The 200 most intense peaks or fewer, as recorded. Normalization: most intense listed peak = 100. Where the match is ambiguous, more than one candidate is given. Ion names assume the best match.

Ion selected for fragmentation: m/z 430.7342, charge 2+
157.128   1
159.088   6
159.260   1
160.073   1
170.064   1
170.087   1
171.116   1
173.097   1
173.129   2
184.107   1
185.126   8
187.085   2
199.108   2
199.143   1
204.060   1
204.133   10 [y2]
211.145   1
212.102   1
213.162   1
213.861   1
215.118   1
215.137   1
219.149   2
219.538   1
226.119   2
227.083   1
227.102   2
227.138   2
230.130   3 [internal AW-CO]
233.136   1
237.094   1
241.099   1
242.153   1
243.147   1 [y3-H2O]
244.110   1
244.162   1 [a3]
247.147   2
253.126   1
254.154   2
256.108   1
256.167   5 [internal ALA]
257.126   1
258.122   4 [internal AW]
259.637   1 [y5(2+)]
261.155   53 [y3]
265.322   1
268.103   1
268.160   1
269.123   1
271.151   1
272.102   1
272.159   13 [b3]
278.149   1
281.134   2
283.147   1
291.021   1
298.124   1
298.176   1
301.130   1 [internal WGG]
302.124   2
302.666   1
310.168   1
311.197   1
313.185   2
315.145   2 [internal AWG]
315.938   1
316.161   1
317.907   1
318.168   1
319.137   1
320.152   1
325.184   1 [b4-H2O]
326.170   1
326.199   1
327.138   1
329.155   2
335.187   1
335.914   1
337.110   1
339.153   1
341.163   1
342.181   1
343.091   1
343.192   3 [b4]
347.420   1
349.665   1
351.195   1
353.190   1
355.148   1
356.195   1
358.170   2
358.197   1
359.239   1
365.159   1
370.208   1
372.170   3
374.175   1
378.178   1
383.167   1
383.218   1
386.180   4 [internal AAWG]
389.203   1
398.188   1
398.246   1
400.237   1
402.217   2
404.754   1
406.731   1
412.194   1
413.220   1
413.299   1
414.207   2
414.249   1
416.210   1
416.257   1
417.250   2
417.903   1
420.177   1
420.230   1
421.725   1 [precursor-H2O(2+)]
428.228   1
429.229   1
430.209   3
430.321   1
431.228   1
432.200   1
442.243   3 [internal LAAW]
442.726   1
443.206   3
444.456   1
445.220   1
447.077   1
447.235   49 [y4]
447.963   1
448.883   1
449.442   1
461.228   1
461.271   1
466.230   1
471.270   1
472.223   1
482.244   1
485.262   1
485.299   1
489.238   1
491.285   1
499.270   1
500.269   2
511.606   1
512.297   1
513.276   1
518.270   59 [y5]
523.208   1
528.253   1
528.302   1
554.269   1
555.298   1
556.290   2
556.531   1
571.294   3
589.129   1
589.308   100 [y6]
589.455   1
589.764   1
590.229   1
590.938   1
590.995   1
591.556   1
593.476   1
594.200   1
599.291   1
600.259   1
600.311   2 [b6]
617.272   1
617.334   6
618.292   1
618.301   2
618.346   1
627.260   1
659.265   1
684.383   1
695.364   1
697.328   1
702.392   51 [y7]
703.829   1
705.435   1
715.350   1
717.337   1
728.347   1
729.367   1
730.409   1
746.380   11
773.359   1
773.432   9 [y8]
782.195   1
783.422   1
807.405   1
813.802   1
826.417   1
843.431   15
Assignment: SALAAWGGK (0.99)
PTMs: none | Formula: C39H61N11O11 | Theoretical neutral mass: 859.4552 Da | Intensity explained: 66% | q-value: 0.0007 | Protein: Fructose-bisphosphate aldolase B (Aldob, P00884) | Position in protein: 309-317 | Protein's organism: Rattus norvegicus | Cleavage: one end was not made by the enzyme | Residues the ladder does not order: G8-K9

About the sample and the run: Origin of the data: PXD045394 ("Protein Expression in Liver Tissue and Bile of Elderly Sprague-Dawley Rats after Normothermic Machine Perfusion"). The sample under study is from Rattus norvegicus. Conditions of this sample: strain: Sprague-Dawley; material: liver tissue. The digest was prepared with trypsin. The instrument was impact II.